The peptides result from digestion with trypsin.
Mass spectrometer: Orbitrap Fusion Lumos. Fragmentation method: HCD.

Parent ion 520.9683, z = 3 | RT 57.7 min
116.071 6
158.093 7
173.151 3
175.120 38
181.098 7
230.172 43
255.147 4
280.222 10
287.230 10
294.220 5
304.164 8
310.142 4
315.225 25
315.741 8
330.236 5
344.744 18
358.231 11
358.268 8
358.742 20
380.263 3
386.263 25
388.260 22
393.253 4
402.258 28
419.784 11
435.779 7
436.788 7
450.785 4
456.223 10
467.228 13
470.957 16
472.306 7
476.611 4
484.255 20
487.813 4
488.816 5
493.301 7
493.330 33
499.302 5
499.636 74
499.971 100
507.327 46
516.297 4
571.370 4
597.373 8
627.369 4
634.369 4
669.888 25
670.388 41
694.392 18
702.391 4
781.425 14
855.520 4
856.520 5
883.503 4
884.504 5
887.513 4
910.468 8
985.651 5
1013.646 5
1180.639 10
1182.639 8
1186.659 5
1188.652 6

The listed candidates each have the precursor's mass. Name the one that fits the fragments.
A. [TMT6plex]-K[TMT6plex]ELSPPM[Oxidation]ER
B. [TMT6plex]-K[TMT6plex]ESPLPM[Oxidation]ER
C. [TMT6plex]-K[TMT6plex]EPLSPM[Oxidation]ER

B; [TMT6plex]-K[TMT6plex]ESPLPM[Oxidation]ER.

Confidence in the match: 90%
Next best: [TMT6plex]-K[TMT6plex]ESPLP[Oxidation]MER (confidence 5%)
Annotated peaks (first sequence): 175.120 (y1), 304.164 (y2), 294.220 (b1²⁺), 358.742 (b2²⁺), 402.258 (b3²⁺), 450.785 (b4²⁺), 1013.646 (b5), 507.327 (b5²⁺), 158.093 (y1-NH3), 484.255 (y4-CH4SO), 694.392 (y6-CH4SO), 781.425 (y7-CH4SO), 910.468 (y8-CH4SO), 393.253 (b3-H2O²⁺), 985.651 (a5), 499.636 (precursor-CH4SO³⁺), 230.172 (intact tag), 499.971 (precursor-CH4SO³⁺ isotope)